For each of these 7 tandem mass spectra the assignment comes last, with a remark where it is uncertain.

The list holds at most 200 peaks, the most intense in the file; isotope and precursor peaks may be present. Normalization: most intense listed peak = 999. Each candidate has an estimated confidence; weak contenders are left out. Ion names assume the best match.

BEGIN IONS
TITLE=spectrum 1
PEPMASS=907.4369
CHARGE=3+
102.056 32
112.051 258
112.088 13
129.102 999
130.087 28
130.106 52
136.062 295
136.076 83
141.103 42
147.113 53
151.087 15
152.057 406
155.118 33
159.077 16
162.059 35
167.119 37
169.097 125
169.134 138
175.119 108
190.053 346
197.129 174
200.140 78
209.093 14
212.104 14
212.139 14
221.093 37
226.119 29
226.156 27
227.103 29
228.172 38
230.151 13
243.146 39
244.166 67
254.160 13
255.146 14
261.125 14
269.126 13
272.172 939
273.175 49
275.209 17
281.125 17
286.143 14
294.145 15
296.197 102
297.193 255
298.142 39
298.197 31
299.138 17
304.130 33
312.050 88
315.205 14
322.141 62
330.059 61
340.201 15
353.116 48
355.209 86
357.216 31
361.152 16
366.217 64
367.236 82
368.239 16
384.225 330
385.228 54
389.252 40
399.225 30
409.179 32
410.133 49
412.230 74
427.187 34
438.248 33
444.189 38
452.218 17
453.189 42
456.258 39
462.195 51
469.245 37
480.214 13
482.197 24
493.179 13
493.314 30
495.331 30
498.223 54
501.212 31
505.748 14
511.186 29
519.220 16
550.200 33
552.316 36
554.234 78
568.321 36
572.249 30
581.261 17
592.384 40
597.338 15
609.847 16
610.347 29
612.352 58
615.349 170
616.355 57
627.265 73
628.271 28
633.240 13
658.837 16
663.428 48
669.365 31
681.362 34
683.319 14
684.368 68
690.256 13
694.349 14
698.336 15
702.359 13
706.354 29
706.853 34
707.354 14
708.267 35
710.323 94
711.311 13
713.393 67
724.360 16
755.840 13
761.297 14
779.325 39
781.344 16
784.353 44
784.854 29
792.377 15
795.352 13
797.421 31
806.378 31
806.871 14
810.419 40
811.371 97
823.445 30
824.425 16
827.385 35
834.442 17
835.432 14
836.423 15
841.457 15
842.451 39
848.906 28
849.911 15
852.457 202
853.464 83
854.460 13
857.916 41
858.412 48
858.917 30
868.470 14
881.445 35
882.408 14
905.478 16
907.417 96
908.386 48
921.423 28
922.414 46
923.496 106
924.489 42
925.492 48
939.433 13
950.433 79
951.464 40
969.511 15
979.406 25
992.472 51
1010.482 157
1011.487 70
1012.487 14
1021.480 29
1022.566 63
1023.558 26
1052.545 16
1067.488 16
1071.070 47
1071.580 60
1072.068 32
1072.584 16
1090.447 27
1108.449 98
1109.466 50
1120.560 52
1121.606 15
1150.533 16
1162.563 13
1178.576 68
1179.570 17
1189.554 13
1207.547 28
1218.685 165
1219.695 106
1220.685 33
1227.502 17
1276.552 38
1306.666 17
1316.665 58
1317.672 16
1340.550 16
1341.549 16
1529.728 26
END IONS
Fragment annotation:
mz,ion
147.113,y1 +K
275.209,y2 +K
389.252,y3 +N
615.349,y5 +PE
427.187,y7++ +AS[Phospho]
950.433,y8 +P
1021.480,y9 +A
1120.560,y10 +V
1316.665,y12 +PV
658.837,y12++
230.151,b2 +KT
482.197,b4 +AT[Phospho]
779.325,b7 +PAE
979.406,b9 +EA
1108.449,b10 +E
1276.552,b12 +PA
129.102,y1-H2O
130.087,y1-NH3
597.338,y5-H2O
684.368,y6-H3PO4
852.457,y8-H3PO4
923.496,y9-H3PO4
1022.566,y10-H3PO4
1218.685,y12-H3PO4
609.847,y12-H3PO4++
1071.070,y21-H3PO4++
212.139,b2-H2O
384.225,b4-H3PO4
281.125,b5-H2O++
552.316,b6-H3PO4
681.362,b7-H3PO4
881.445,b9-H3PO4
1010.482,b10-H3PO4
1090.447,b10-H2O
505.748,b10-H3PO4++
1178.576,b12-H3PO4
1306.666,b13-H3PO4
702.359,b14-H3PO4++
792.377,b15-NH3++
296.197,internal PVV
297.193,internal PAK
298.142,internal PAE
367.236,internal PVVA
469.245,internal PENK
493.314,internal PAKPV
498.223,internal PAEEA
592.384,internal PAKPVV
627.265,internal PAEEAE
102.056,Imm-E
130.106,y1-H2O isotope
298.197,internal PAK isotope
368.239,internal PVVA isotope
385.228,b4-H3PO4 isotope
616.355,y5 isotope
628.271,internal PAEEAE isotope
853.464,y8-H3PO4 isotope
854.460,y8-H3PO4 2nd isotope
924.489,y9-H3PO4 isotope
925.492,y9-H3PO4 2nd isotope
1011.487,b10-H3PO4 isotope
1012.487,b10-H3PO4 2nd isotope
1023.558,y10-H3PO4 isotope
1071.580,y21-H3PO4++ isotope
1072.068,y21-H3PO4++ 2nd isotope
1072.584,y21-H3PO4++ 3rd isotope
1109.466,b10 isotope
1179.570,b12-H3PO4 isotope
1219.695,y12-H3PO4 isotope
1220.685,y12-H3PO4 2nd isotope
1317.672,y12 isotope
Candidate peptides:
#1 KTAT[Phospho]PAEEAEPAKPVVAPAS[Phospho]PENKK (probable)
#2 KT[Phospho]ATPAEEAEPAKPVVAPAS[Phospho]PENKK (unlikely)
Same sequence; the site is what is uncertain.
Chemical formula: C112H188N30O44P2
Precursor mass error: +0.7 ppm
Cleavages seen: 15 of 24
Order not fixed by the main ion series: K1-T2, A3-T4, P5-E7, E8-A9, P11-A12, P14-V15, A19-S20, P21-E22

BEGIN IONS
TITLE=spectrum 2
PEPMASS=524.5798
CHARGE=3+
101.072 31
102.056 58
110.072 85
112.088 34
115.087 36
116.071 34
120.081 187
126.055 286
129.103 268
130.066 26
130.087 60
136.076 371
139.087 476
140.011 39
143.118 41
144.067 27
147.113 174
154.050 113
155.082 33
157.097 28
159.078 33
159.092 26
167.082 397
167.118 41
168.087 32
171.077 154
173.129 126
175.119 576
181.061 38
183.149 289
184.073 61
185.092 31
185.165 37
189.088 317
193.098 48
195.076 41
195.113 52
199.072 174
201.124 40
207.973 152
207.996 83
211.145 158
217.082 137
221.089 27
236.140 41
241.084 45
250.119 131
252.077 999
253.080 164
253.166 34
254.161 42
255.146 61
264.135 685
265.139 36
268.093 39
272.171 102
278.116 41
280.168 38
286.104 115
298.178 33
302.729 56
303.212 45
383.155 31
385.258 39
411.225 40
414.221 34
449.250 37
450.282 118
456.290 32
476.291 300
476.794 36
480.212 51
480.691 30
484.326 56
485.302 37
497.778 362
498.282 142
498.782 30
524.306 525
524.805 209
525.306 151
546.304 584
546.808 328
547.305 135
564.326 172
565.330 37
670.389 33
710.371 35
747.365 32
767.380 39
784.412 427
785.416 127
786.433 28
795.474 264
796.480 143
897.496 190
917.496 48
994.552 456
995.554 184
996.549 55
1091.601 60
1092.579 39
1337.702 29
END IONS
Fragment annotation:
mz,ion
175.119,y1 +R
303.212,y2 +K
450.282,y3 +F
564.326,y4 +N
784.412,y6 +GY
897.496,y7 +L
449.250,y7++
994.552,y8 +P
497.778,y8++
1091.601,y9 +P
546.304,y9++
217.082,b2 +SE
767.380,y6-NH3
199.072,b2-H2O
286.104,b3-H3PO4
383.155,b4-H3PO4
480.212,b5-H3PO4
747.365,b8-H3PO4
189.088,a2
102.056,Imm-E
112.088,Imm-R-NH3
120.081,Imm-F
136.076,Imm-Y
498.282,y8++ isotope
498.782,y8++ 2nd isotope
546.808,y9++ isotope
547.305,y9++ 2nd isotope
565.330,y4 isotope
785.416,y6 isotope
995.554,y8 isotope
996.549,y8 2nd isotope
Candidate peptides:
#1 SES[Phospho]PPPLGYNFKR (probable)
#2 S[Phospho]ESPPPLGYNFKR (unlikely)
Same sequence; the site is what is uncertain.
Chemical formula: C68H103N18O23P
Precursor mass error: -0.3 ppm
Cleavages seen: 9 of 12
Order not fixed by the main ion series: S1-E2, S3-P4, G8-Y9

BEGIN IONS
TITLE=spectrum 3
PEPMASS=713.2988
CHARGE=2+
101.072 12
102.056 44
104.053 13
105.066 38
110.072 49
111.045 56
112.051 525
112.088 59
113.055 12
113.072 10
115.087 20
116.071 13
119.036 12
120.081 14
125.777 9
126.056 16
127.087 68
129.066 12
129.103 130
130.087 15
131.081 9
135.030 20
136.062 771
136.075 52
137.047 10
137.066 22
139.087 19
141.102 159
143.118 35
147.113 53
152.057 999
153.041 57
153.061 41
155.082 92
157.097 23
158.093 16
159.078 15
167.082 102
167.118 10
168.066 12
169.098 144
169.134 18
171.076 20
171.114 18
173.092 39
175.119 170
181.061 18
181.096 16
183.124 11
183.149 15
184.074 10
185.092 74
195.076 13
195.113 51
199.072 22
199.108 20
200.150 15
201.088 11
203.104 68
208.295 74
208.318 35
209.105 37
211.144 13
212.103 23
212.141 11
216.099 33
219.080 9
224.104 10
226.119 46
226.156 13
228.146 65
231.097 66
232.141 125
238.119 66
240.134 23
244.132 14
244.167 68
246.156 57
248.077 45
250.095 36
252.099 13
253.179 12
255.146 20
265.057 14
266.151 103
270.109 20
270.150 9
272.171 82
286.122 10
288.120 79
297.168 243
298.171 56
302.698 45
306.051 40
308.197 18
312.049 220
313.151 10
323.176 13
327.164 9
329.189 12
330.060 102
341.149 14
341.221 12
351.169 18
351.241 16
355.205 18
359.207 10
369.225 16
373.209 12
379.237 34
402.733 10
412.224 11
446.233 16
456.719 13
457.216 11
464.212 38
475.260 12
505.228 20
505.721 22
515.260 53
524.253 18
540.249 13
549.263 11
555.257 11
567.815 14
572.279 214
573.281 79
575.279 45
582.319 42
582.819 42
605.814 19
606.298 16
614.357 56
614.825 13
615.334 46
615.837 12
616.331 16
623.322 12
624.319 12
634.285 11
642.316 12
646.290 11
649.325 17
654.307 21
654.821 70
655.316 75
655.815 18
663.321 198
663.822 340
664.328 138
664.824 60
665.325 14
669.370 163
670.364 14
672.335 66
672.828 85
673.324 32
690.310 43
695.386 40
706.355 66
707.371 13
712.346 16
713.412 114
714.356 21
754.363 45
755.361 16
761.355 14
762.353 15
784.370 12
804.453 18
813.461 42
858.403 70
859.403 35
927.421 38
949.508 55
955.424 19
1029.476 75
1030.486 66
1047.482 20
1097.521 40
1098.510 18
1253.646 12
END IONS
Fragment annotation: -
Candidate peptides: unassigned

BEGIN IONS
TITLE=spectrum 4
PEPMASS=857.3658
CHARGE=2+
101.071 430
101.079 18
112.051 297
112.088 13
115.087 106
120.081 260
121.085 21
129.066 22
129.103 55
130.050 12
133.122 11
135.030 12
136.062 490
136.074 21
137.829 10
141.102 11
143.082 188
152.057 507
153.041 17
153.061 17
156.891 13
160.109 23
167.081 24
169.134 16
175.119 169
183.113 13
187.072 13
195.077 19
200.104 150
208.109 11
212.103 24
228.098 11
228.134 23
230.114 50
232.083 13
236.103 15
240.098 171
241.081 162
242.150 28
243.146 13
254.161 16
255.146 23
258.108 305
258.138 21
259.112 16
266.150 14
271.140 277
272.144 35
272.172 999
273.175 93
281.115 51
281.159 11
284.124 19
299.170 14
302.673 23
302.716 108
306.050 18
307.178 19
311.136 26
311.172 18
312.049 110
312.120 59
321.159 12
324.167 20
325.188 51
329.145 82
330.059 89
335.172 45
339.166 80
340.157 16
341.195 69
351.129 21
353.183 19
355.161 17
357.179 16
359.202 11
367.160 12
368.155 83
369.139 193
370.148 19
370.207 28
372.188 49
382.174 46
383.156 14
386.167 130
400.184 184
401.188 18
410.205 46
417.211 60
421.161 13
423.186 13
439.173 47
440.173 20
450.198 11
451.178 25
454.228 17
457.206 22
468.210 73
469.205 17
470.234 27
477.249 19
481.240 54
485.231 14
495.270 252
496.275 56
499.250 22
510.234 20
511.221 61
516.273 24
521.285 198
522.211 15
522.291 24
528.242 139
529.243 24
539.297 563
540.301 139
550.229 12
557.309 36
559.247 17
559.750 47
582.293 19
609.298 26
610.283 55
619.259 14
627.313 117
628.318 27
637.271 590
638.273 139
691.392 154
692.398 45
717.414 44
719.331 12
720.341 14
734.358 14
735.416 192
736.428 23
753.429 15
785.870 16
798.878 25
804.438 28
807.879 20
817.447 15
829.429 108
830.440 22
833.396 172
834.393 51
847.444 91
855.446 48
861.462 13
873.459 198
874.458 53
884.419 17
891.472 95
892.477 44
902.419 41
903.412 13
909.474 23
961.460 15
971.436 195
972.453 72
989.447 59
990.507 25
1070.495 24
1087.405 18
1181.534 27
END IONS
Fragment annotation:
mz,ion
175.119,y1 +R
272.172,y2 +P
439.173,y3 +S[Phospho]
637.271,y5 +PT
833.396,y7 +PV
143.082,b2 +AA
271.140,b3 +Q
400.184,b4 +E
528.242,b5 +Q
627.313,b6 +V
254.161,y2-H2O
255.146,y2-NH3
341.195,y3-H3PO4
421.161,y3-H2O
522.211,y4-H2O
539.297,y5-H3PO4
619.259,y5-H2O
735.416,y7-H3PO4
902.419,y8-H3PO4
989.447,y9-H3PO4
382.174,b4-H2O
383.156,b4-NH3
510.234,b5-H2O
511.221,b5-NH3
609.298,b6-H2O
610.283,b6-NH3
115.087,a2
243.146,a3
372.188,a4
311.136,internal AQE-H2O
329.145,internal AQE
339.166,internal EQV-H2O
357.179,internal EQV
368.155,internal QEQ-H2O
386.167,internal QEQ
457.206,internal AQEQ
485.231,internal QEQV
101.071,Imm-Q
112.088,Imm-R-NH3
272.144,b3 isotope
273.175,y2 isotope
401.188,b4 isotope
440.173,y3 isotope
529.243,b5 isotope
540.301,y5-H3PO4 isotope
628.318,b6 isotope
638.273,y5 isotope
736.428,y7-H3PO4 isotope
834.393,y7 isotope
903.412,y8-H3PO4 isotope
Candidate peptides:
#1 AAQEQVSS[Phospho]PVPTS[Phospho]PR (likely)
#2 AAQEQVS[Phospho]SPVPTS[Phospho]PR (unlikely)
Same sequence; the site is what is uncertain.

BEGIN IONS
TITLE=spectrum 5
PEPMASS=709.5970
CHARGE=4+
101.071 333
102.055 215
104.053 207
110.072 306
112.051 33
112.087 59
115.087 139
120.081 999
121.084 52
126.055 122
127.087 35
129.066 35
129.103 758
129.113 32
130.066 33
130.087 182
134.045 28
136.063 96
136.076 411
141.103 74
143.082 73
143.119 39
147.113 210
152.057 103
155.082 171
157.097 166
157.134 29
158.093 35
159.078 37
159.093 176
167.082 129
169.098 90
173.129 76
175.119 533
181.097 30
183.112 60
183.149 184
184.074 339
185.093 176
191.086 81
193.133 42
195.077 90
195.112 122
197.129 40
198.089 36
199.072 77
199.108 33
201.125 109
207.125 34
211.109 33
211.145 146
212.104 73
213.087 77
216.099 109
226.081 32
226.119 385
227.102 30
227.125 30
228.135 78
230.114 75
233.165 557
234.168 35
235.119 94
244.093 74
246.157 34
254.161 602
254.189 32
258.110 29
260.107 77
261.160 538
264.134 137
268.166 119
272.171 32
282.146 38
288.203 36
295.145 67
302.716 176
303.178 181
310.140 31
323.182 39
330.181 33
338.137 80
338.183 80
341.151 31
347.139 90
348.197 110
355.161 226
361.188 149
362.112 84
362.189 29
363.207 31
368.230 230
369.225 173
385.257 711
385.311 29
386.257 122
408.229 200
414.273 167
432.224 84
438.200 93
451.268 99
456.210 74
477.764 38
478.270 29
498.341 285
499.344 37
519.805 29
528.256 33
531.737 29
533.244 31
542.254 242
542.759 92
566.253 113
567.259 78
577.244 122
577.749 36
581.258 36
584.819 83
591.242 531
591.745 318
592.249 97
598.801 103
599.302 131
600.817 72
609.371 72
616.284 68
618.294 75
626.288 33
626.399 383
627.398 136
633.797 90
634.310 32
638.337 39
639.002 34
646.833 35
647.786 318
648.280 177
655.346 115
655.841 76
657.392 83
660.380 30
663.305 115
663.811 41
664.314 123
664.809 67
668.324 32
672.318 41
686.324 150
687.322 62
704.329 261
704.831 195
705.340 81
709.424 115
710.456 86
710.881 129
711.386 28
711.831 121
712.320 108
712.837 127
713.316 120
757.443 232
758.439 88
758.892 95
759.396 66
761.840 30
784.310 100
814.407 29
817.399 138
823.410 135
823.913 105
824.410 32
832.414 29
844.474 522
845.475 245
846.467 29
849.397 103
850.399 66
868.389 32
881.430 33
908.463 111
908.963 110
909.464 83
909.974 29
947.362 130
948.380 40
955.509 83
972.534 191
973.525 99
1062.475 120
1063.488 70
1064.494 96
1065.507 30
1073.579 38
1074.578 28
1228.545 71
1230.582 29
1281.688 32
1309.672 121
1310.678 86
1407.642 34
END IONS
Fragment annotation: -
Candidate peptides: no peptide assigned

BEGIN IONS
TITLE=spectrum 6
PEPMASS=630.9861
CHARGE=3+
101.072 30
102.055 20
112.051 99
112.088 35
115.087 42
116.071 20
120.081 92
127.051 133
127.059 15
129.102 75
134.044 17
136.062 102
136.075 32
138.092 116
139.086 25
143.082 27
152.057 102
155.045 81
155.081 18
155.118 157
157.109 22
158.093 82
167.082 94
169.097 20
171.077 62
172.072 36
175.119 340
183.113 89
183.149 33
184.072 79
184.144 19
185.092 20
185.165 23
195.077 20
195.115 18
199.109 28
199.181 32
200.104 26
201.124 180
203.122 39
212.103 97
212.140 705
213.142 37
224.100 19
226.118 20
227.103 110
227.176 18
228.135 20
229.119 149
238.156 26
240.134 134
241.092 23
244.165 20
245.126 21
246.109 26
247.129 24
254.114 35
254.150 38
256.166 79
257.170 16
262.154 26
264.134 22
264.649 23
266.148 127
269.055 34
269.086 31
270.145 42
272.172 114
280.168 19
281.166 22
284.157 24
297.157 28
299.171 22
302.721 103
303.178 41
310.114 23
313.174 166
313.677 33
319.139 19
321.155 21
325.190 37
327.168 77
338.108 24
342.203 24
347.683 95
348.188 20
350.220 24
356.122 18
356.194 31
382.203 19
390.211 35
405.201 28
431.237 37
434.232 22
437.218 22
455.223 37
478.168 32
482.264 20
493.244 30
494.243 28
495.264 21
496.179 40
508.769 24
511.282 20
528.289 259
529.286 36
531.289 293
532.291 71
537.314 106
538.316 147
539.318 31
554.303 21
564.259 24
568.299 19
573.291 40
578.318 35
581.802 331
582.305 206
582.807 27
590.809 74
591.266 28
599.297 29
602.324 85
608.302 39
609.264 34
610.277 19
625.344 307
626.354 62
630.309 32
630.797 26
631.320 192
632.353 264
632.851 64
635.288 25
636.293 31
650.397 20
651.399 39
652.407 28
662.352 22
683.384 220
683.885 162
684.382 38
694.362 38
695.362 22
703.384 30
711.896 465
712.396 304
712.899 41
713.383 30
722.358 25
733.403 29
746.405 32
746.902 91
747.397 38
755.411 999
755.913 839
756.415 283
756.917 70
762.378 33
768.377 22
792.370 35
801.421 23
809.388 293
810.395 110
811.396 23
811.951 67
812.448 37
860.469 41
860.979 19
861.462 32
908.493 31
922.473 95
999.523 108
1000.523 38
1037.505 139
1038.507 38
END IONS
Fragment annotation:
mz,ion
175.119,y1 +R
262.154,y2 +S
434.232,y4 +AT
531.289,y5 +P
266.148,y5++
602.324,y6 +A
801.421,y8 +AQ
999.523,y10 +PT
578.318,y11++ +R
683.384,y13++ +PI
711.896,y14++ +G
755.411,y15++ +S
811.951,y16++ +I
269.055,b2 +TS[Phospho]
157.109,y1-H2O
158.093,y1-NH3
245.126,y2-NH3
703.384,y14-NH3++
746.405,y15-H2O++
746.902,y15-NH3++
171.077,b2-H3PO4
284.157,b3-H3PO4
240.134,internal APA
270.145,internal PTA
297.157,internal QAP
101.072,Imm-Q
112.088,Imm-R-NH3
532.291,y5 isotope
683.885,y13++ isotope
684.382,y13++ 2nd isotope
712.396,y14++ isotope
712.899,y14++ 2nd isotope
747.397,y15-NH3++ isotope
755.913,y15++ isotope
756.415,y15++ 2nd isotope
756.917,y15++ 3rd isotope
812.448,y16++ isotope
1000.523,y10 isotope
Candidate peptides:
#1 TS[Phospho]ISGPIRPTAQAPATSR (likely)
#2 T[Phospho]SISGPIRPTAQAPATSR (unlikely)
Same sequence; the site is what is uncertain.

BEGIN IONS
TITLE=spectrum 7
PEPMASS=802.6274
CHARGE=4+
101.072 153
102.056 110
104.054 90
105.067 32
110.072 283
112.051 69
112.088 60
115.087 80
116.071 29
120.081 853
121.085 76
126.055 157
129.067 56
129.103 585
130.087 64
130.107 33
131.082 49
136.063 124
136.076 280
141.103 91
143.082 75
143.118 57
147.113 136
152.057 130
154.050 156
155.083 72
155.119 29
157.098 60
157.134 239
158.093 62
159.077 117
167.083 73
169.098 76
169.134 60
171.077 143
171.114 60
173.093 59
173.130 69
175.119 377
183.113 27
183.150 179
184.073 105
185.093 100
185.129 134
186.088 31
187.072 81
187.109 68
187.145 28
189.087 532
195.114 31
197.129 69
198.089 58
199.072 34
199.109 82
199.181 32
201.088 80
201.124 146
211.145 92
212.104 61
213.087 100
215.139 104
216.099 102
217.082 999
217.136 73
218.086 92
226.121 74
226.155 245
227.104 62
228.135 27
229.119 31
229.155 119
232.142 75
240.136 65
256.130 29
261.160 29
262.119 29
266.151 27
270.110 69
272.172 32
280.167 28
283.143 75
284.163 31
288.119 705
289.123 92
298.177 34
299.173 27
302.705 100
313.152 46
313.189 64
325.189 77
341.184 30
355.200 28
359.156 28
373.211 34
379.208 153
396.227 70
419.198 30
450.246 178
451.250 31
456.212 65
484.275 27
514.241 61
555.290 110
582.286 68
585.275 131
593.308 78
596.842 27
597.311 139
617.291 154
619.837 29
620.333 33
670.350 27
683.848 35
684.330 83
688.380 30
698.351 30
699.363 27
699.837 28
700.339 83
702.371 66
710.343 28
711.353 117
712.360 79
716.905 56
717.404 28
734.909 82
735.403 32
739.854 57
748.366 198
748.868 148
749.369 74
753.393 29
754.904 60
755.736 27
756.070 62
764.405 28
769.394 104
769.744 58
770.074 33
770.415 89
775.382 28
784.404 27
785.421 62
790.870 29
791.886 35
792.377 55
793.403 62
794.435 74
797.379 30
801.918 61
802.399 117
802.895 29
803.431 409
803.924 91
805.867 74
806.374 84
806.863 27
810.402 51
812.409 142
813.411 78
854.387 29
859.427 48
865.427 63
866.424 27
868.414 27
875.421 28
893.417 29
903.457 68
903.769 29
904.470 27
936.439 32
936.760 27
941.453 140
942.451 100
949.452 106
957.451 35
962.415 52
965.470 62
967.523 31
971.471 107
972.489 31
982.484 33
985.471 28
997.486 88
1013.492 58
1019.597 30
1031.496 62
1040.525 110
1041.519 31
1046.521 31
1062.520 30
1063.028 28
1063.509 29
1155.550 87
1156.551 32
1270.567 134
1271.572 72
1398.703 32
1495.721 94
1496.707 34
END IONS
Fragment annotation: -
Candidate peptides: no reliable match

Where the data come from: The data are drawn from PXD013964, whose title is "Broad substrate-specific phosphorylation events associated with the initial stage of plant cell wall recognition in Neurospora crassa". Sample organism: Neurospora crassa. The instrument used was Q Exactive.